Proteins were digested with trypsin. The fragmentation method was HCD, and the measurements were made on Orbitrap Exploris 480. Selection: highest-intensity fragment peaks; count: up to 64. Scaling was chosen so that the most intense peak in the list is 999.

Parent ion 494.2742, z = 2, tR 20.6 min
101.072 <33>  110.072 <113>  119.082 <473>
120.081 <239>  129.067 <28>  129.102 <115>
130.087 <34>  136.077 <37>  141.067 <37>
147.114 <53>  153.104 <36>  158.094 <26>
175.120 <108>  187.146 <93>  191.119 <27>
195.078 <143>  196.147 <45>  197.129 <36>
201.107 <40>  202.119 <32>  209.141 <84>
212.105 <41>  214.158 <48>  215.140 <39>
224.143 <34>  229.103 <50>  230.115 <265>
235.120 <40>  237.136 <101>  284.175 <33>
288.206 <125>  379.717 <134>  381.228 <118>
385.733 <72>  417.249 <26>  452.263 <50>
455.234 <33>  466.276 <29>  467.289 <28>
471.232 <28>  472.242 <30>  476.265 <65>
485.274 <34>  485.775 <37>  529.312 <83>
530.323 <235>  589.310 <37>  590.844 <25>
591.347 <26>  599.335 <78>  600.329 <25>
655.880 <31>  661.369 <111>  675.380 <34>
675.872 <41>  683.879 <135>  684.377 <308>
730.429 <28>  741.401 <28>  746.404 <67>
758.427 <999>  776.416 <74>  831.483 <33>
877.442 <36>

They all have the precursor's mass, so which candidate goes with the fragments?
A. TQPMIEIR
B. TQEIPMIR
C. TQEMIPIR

TQPMIEIR (A). Count of matched b and y ions: 8 for A, 6 for B and 5 for C.

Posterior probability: 90%
Peak labels: 758.427 -> y_6, 230.115 -> b_2, 530.323 -> y_4, 379.717 -> y_6^2, 288.206 -> y_2, 661.369 -> y_5, 175.120 -> y_1, 212.105 -> b_2-18, 485.775 -> precursor-18^2 M+1, 485.274 -> precursor-18^2, 101.072 -> immonium Q, 202.119 -> a_2, 741.401 -> y_6-17, 471.232 -> int(PMIE), 158.094 -> y_1-17, 417.249 -> y_3